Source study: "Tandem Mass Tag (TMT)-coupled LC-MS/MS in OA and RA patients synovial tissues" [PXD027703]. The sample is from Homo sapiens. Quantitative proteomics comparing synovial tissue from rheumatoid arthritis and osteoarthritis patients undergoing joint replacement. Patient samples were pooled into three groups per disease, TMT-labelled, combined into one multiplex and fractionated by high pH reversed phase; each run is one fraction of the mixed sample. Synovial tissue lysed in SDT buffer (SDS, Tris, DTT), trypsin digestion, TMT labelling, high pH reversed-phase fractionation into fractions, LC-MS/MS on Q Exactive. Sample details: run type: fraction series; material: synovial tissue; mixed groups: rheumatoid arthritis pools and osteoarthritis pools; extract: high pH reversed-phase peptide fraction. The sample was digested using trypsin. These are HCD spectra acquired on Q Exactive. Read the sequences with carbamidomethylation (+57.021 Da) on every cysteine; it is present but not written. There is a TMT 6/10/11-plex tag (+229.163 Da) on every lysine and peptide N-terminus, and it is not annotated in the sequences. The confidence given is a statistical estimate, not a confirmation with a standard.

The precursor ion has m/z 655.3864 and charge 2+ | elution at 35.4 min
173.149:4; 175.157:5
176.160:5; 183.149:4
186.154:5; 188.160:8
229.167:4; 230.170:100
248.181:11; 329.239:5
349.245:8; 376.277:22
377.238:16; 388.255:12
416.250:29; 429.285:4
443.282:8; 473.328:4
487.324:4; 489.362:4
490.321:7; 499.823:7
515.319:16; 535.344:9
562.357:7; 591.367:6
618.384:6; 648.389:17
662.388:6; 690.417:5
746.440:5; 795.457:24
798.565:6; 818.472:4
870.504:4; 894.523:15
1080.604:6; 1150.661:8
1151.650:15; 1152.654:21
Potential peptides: {"WVFGGGTK": "99%"}
PTMs: only the fixed ones; Chemical formula: C57[13C]8H98N12[15N]2O14; Calculated monoisotopic mass: 1308.7596 Da; Error: -1.0 ppm; Matched intensity: 55%; Order not shown by the fragments: G5-T7
Peaks accounted for: 376.277 [y1] | 591.367 [y4] | 648.389 [y5] | 795.457 [y6] | 894.523 [y7] | 416.250 [b1] | 515.319 [b2] | 662.388 [b3] | 388.255 [a1] | 487.324 [a2] | 230.170 [cleaved tag]